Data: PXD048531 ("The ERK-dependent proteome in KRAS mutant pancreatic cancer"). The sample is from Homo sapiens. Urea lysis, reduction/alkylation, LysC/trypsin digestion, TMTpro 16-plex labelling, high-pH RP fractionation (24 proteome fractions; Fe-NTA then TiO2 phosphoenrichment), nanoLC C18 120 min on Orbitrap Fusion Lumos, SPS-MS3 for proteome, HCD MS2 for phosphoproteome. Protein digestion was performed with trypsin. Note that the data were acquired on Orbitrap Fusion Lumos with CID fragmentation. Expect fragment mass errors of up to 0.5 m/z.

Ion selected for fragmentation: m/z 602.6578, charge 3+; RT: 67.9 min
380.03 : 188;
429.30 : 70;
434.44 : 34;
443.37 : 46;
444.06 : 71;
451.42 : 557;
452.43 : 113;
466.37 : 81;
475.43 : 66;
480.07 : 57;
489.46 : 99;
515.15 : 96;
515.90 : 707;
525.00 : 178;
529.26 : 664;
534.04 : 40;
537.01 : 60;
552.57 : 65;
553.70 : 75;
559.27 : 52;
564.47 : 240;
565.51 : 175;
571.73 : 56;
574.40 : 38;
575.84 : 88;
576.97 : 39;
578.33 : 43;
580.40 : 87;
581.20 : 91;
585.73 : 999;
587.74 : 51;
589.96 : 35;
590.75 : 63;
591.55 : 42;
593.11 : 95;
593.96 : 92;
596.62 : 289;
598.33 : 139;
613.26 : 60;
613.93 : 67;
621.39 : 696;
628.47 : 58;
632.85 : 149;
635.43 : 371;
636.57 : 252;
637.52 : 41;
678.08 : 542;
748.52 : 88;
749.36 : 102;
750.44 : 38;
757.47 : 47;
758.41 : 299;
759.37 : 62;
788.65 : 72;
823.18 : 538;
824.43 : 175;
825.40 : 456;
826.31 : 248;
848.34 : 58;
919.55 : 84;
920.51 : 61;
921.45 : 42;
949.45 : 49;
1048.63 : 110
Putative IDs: {"[TMTpro]-EEGEVTVC[Carbamidomethyl]FK[TMTpro]": 0.99}
Theoretical neutral mass: 1804.9526 Da
Precursor error: -0.6 ppm
Explained intensity: 38%
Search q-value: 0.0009
From protein: Dynactin subunit 4 (DCTN4, Q9UJW0)
Organism: Homo sapiens
Neutral mass: 1804.952 Da
Assignments:
ion	m/z
y3++	380.03
y1	451.42
y1 isotope	452.43
b6-H2O++	466.37
b6++	475.43
y5++	480.07
b7-H2O++	515.90
b7++	525.00
y6++	529.26
y2-H2O	580.40
y2	598.33
b9++ or y9-H2O++	678.08
b4	749.36
b4 isotope	750.44
y3	758.41
y3 isotope	759.37
b5	848.34
b6	949.45
b7	1048.63